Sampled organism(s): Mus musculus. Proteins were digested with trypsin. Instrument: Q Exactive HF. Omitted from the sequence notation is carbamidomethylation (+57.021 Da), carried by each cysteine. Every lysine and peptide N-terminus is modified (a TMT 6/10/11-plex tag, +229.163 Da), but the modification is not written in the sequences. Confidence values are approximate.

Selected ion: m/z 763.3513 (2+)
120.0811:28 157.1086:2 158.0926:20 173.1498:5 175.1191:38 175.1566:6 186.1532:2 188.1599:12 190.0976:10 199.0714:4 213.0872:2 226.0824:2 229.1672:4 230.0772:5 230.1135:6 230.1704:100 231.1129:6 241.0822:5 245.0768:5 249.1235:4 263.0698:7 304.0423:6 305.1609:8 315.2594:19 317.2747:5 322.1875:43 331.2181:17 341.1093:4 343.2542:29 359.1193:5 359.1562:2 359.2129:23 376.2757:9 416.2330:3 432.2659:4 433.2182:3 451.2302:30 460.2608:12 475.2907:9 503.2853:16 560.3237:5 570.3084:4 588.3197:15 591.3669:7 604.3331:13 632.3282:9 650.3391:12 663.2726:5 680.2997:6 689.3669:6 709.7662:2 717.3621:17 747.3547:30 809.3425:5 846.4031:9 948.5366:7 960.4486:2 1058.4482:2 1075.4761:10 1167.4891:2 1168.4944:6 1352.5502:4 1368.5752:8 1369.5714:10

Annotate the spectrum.
Imm-F: 120.0811
y1-H2O: 157.1086
y1-NH3: 158.0926
y1: 175.1191
ND internal: 230.0772
TQ internal: 230.1135
intact tag: 230.1704
DE internal: 245.0768
y2-NH3: 305.1609
y2: 322.1875
a1: 331.2181
END-H2O internal: 341.1093
END internal: 359.1193
TQE internal: 359.1562
b1: 359.2129
a2: 432.2659
y3-H2O: 433.2182
y3: 451.2302
b2: 460.2608
a3: 560.3237
b3-H2O: 570.3084
b3: 588.3197
y5-NH3: 663.2726
y5: 680.2997
a4: 689.3669
b4: 717.3621
y6: 809.3425
b5: 846.4031
b6: 960.4486
b7-NH3: 1058.4482
b7: 1075.4761
y9: 1167.4891

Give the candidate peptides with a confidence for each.
ETQEENDEFR (99%)

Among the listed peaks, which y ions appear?
y1, y2, y3, y5, y6 and y9.

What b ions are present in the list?
b1, b2, b3, b4, b5, b6 and b7.

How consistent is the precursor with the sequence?
Theory gives m/z 763.3520; the error is then -1.0 ppm.